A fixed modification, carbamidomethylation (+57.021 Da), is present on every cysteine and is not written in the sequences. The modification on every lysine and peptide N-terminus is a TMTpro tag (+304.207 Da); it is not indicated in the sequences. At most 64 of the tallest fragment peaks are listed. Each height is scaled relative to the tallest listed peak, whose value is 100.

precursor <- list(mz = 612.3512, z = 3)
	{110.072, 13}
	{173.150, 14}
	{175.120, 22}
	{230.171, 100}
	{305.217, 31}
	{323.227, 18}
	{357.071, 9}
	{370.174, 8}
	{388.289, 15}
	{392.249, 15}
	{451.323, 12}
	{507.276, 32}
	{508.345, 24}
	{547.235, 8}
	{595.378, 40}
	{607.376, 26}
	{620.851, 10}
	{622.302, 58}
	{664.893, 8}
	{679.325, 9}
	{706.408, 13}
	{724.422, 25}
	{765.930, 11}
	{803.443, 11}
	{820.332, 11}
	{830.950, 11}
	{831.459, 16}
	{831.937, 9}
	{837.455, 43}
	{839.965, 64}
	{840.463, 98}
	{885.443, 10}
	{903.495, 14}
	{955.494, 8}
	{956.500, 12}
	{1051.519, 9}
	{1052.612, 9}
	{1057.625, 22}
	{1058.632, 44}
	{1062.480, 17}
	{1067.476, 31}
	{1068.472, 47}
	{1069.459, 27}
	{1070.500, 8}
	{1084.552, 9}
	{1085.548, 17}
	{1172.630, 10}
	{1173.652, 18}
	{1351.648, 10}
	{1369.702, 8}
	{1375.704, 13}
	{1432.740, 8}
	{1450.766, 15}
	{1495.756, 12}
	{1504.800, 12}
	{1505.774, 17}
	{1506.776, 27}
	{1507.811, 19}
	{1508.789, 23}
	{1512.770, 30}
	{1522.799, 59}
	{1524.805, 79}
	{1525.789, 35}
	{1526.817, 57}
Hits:
1. SDDGKESGK [0.99]
Modifications: only the fixed ones; Monoisotopic mass: 1834.0254 Da; Matched intensity: 19%; Bonds covered: 8 of 8; Measured neutral mass: 1834.032 Da; Residues whose order the peaks leave open: none
Peaks accounted for:
mz,ion
451.323,y1
508.345,y2
595.378,y3
724.422,y4
607.376,y6²⁺
664.893,y7²⁺
392.249,b1
507.276,b2
622.302,b3
679.325,b4
706.408,y4-H2O
305.217,tag ion

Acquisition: The specimen is from Mus musculus. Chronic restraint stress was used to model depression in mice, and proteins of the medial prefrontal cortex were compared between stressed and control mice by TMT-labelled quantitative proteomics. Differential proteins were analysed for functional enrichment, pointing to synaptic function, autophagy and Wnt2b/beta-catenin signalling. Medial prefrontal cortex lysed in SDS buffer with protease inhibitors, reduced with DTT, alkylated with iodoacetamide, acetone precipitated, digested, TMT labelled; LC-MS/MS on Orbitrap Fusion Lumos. The sample: material: medial prefrontal cortex. Protein cleavage by trypsin. MS instrument: Orbitrap Fusion Lumos.